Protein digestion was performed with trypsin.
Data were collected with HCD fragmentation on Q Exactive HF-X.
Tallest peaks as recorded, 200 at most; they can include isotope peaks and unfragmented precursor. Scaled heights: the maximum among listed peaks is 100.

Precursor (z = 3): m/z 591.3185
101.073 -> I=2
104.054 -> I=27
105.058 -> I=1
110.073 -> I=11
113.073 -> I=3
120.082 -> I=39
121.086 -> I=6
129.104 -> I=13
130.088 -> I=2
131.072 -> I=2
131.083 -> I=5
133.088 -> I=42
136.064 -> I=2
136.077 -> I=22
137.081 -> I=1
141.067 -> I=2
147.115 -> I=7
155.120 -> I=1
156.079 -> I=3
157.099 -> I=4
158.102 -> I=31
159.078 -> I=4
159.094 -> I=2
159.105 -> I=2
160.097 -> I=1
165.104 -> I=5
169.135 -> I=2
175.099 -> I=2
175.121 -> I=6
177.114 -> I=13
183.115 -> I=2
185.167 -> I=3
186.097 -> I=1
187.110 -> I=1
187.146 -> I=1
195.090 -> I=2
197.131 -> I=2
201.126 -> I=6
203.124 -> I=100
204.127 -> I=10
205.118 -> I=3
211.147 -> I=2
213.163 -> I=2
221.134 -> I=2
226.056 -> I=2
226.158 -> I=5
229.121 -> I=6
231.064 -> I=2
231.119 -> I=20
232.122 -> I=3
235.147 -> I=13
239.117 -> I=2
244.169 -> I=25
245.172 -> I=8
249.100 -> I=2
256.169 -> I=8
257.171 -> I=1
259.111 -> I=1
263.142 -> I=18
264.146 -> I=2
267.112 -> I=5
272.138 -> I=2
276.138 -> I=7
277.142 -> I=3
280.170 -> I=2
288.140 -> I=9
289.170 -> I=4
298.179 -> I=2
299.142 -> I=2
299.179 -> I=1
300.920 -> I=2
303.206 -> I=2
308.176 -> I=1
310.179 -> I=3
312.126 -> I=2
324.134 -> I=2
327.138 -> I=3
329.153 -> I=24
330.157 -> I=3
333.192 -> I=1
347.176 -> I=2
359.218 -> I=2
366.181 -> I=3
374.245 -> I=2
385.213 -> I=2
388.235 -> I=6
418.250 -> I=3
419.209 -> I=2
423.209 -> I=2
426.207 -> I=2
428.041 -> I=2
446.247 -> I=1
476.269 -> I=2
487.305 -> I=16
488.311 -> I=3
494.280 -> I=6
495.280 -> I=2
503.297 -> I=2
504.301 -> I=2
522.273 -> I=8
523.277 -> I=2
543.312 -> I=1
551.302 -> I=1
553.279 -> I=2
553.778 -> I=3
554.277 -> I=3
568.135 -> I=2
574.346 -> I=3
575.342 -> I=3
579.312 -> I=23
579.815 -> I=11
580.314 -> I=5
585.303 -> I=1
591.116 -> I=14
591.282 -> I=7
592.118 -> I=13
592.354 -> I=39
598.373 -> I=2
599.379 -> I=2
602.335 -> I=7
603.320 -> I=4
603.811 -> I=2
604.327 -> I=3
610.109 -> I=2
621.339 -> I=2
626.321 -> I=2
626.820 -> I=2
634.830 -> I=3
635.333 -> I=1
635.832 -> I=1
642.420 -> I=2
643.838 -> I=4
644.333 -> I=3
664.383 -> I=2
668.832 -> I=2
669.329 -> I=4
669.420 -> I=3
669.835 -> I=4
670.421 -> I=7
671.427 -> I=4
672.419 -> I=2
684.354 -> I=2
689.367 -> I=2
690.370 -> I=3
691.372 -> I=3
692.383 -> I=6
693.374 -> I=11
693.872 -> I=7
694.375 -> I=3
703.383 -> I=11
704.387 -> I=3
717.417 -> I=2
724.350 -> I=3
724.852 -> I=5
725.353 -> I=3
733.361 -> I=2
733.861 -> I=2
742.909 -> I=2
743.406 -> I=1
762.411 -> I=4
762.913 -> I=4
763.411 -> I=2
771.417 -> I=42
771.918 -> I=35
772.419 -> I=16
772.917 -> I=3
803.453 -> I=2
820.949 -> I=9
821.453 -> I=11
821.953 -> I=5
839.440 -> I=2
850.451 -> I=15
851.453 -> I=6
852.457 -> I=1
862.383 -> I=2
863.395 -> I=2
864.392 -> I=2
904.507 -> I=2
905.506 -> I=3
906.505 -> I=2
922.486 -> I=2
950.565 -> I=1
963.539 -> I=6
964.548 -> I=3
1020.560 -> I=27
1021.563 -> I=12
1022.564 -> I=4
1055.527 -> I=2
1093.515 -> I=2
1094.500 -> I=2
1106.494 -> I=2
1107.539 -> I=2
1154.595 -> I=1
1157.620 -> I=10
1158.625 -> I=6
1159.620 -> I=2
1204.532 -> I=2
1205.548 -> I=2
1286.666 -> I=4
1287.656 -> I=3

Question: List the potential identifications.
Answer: MVGVVEHGLFTDVVNR (high)

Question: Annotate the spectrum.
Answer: 203.124: a2 | 771.417: y14++ | 120.082: immonium F | 771.918: y14++ iso1 | 1020.560: y9 | 104.054: immonium M | 579.312: y10++ | 231.119: b2 | 487.305: y4 | 772.419: y14++ iso2 | 850.451: y7 | 129.104: internal VG-CO | 1021.563: y9 iso1 | 110.073: immonium H | 579.815: y10++ iso1 | 693.374: y12++ | 821.453: y15++ iso1 | 703.383: y6 | 1157.620: y10 | 204.127: a2 iso1 | 820.949: y15++ | 288.140: b3 | 256.169: internal VGV | 602.335: y5 | 693.872: y12++ iso1 | 388.235: y3 | 121.086: immonium F iso1 | 229.121: internal VE | 851.453: y7 iso1 | 175.121: y1 | 1158.625: y10 iso1 | 963.539: y8 | 201.126: internal VE-CO | 821.953: y15++ iso2 | 580.314: y10++ iso2 | 267.112: internal EH | 762.411: y14-H2O++ | 1286.666: y11 | 643.838: y11++ | 157.099: internal VG | 762.913: y14-H2O++ iso1 | 1022.564: y9 iso2 | 704.387: y6 iso1 | 488.311: y4 iso1 | 964.548: y8 iso1 | 694.375: y12++ iso2 | 634.830: y11-H2O++ | 772.917: y14++ iso3 | 232.122: b2 iso1 | 366.181: internal VEH | 742.909: y13++ | 195.090: internal HG | 385.213: internal GVVE | 324.134: internal EHG | 763.411: y14-H2O++ iso2 | 272.138: y2-NH3 | 922.486: b9 | 239.117: internal EH-CO | 249.100: internal EH-H2O | 1159.620: y10 iso2 | 308.176: internal HGL | 743.406: y13++ iso1 | 635.832: y11-H2O++ iso2 | 105.058: immonium M iso1 | 635.333: y11-H2O++ iso1 | 257.171: internal VGV iso1 | 852.457: y7 iso2
Probable co-eluting peptide: RASLGLAPVTLDAGLSAR/3 at m/z 590.02, with 333.192: y3 | 503.297: y5 | 598.373: b6 | 689.367: y7